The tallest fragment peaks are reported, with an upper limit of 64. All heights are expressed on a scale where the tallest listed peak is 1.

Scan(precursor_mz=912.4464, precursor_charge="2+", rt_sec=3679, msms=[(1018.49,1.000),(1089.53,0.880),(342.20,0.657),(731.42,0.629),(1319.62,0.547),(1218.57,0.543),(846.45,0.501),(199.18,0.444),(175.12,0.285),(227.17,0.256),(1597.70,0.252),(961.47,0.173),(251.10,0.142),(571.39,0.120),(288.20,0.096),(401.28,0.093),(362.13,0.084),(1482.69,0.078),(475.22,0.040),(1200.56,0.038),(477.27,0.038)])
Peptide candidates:
1. LLDYTEAGDN(+0.98)C(+57.02)GLLLR [0.99]
Molecular formula: C78H126N20O28S | Calculated mass: 1822.8771 Da | Precursor error: +0.6 ppm | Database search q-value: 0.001
Assigned peaks:
  175.12 y1
  288.20 y2
  401.28 y3
  571.39 y5
  731.42 y6
  846.45 y7
  961.47 y8
  1018.49 y9
  1089.53 y10
  1218.57 y11
  1319.62 y12
  1482.69 y13
  1597.70 y14
  227.17 b2
  342.20 b3
  1200.56 y11-H2O
  199.18 a2

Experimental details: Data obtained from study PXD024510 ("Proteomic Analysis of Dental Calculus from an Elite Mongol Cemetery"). Proteolysis: trypsin. For these measurements the instrument was Q Exactive.